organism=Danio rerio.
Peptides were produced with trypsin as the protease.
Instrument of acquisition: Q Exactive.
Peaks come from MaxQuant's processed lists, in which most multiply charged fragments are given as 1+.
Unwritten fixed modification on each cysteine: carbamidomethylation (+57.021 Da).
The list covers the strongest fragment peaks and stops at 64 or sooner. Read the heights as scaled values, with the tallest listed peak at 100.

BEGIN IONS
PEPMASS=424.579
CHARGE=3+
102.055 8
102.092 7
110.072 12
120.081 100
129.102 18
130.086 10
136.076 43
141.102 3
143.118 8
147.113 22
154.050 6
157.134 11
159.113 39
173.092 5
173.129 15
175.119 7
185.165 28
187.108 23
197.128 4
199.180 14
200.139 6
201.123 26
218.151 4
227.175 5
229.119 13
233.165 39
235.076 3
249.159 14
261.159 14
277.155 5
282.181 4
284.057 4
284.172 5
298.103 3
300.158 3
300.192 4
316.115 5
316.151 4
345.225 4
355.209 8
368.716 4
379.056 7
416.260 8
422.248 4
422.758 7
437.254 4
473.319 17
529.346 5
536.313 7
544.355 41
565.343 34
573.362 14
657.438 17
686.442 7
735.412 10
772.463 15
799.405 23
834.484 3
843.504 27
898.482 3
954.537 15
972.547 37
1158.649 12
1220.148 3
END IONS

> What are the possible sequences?
1. LSVEADIAGLRK | 90%

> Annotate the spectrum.
102.055,imm. E
129.102,y(1)-18
130.086,y(1)-17
147.113,y(1)
173.129,a(2)
200.139,y(3)-17^2
201.123,b(2)
282.181,b(3)-18
298.103,int EAD-18
300.158,int VEA
300.192,b(3)
316.115,int EAD
316.151,int SVE
473.319,y(4)
536.313,y(10)^2
544.355,y(5)
657.438,y(6)
772.463,y(7)
843.504,y(8)
954.537,y(9)-18
972.547,y(9)
1158.649,y(11)